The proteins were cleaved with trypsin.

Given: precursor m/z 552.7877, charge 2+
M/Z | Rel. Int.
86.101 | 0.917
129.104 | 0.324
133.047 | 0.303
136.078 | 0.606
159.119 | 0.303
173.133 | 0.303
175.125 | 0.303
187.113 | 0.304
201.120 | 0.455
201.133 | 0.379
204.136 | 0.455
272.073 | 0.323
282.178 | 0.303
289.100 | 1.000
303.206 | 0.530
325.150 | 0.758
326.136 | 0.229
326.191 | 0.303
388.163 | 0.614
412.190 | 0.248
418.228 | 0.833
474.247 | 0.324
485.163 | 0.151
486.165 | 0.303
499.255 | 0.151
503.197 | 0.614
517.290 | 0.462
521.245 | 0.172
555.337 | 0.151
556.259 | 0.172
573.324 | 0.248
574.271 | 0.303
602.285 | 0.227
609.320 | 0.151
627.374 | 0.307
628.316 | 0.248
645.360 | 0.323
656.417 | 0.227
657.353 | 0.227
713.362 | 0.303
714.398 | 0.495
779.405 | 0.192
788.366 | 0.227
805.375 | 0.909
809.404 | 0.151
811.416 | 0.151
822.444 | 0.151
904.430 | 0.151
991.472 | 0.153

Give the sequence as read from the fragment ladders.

Precursor (2+) at m/z 552.7877: neutral mass 1103.561 Da.

For the y series, read from the C-terminus and start from water plus a proton (19.018):
y2 204.136: +185.118 = maybe G + K; order not shown
y3 303.206: +99.070 = V
y4 418.228: +115.022 = D
y5 517.290: +99.062 = V
y6 645.360: +128.070 = Q
y7 805.375: +160.015 = C(+57.02)
y8 904.430: +99.055 = V
y9 991.472: +87.042 = S
Last y -> MH+ (whole peptide): 113.10 = L/I

That gives LSVC(cam)QVDV<gap 185.118>; these steps do not settle the rest. Leu and Ile weigh the same, so both are written L.

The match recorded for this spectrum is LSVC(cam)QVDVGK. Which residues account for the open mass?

The gap of 185.118 is GK, calculated 185.116.
Whole peptide: calculated 1103.564 Da, measured 1103.561.

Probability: 0.99
Interpreted peaks: 204.14 y2 | 303.21 y3 | 418.23 y4 | 517.29 y5 | 645.36 y6 | 805.38 y7 | 904.43 y8 | 991.47 y9 | 201.12 b2 | 628.32 y6-NH3 | 788.37 y7-NH3 | 282.18 b3-H2O | 388.16 internal-VC(cam)Q